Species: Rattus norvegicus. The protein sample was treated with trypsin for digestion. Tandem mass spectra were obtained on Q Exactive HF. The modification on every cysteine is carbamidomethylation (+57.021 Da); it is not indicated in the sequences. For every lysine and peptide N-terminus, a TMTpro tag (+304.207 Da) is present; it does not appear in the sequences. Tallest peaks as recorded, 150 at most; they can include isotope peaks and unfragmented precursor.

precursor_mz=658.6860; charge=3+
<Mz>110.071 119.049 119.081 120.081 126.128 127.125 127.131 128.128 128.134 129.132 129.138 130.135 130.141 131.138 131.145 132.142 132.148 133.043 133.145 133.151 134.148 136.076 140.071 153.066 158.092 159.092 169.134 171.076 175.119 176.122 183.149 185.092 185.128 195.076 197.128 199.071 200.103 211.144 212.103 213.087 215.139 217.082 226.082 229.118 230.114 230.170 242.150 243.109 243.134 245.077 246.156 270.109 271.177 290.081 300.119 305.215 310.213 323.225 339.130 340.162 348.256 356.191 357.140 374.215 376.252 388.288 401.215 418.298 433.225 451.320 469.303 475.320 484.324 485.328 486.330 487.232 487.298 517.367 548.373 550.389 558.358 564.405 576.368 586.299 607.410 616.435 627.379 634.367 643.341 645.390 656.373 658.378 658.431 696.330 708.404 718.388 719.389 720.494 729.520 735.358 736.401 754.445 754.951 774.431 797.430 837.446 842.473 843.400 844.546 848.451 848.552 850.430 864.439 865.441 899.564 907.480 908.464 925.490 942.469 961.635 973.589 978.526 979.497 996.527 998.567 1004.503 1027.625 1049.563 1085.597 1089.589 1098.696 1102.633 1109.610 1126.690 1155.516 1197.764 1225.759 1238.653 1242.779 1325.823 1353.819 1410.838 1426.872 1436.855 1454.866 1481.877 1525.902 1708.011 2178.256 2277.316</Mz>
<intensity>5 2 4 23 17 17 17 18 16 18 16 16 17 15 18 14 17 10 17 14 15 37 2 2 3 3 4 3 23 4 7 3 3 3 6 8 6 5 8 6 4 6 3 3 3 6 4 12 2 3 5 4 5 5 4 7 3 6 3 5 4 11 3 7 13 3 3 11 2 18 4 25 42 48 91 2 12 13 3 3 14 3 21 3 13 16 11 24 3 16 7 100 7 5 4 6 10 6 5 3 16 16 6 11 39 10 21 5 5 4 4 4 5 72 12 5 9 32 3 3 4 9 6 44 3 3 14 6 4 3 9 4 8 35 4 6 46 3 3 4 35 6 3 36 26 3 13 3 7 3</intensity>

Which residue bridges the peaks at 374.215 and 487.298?
Between the peaks lies a gap of 113.083, matching leucine or isoleucine (L/I), for which the residue mass is 113.084.

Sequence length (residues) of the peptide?
Its length is 14 residues.

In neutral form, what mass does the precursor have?
1973.036 Da, which is the difference m/z − 1.00728 multiplied by 3.

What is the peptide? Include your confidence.
- AVTCEIAQYFLQAR (confident)

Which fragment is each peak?
ion	m/z
imm. F	120.081
reporter	126.128
reporter	127.125
reporter	127.131
reporter	128.128
reporter	128.134
reporter	129.132
reporter	129.138
reporter	130.135
reporter	130.141
reporter	131.138
reporter	131.145
reporter	132.142
reporter	132.148
imm. C(cam)	133.043
reporter	133.145
reporter	133.151
reporter	134.148
imm. Y	136.076
y1-NH3	158.092
y1	175.119
y1 isotope	176.122
y2	246.156
cleaved tag	305.215
a1	348.256
y3	374.215
b1	376.252
b2	475.320
y4	487.298
a3	548.373
b3-H2O	558.358
b3	576.368
y5	634.367
a4	708.404
b4-H2O	718.388
b4	736.401
y6	797.430
a5	837.446
b5	865.441
y7-NH3	908.464
y7	925.490
b6	978.526
y8-NH3	979.497
y8	996.527
b7	1049.563
y9	1109.610
y10	1238.653